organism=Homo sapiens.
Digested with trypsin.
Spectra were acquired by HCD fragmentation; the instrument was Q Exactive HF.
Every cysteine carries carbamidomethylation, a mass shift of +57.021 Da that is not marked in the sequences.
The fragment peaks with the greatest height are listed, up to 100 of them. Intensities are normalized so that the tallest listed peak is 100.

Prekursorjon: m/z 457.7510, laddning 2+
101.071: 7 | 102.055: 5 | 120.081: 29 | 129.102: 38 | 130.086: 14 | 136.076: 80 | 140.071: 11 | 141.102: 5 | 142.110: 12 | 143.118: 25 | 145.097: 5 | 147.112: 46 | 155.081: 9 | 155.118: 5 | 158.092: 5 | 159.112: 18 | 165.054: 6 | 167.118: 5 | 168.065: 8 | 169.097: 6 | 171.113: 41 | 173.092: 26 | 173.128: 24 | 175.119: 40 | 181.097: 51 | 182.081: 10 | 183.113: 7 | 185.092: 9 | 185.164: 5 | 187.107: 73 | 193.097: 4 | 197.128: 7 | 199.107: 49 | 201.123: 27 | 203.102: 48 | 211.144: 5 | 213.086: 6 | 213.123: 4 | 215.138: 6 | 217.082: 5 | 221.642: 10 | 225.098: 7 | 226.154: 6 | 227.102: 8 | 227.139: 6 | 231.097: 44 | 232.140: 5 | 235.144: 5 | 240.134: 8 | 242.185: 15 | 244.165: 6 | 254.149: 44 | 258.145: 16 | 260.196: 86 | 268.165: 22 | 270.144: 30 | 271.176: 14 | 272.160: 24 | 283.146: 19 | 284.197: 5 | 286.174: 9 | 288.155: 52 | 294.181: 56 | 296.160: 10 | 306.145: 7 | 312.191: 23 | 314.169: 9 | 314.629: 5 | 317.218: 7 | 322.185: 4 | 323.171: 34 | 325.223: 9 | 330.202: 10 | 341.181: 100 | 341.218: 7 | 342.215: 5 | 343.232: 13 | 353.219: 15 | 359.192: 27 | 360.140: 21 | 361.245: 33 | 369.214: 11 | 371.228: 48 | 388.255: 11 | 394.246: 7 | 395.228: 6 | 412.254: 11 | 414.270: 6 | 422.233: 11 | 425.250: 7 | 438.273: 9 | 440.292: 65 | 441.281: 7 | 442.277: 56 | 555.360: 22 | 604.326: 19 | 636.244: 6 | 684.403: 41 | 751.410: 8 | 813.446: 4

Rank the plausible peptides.
1) TEELPLGR, 0.99

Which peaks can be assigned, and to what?
442.28  y4+
203.10  a2+
231.10  b2+
684.40  y6+
175.12  y1+
555.36  y5+
360.14  b3+
221.64  y4++
425.25  y4-NH3+
213.09  b2-H2O+
232.14  y2+
158.09  y1-NH3+
102.06  E immonium
813.45  y7+

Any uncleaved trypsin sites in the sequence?
No, none.

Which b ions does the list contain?
b2 and b3.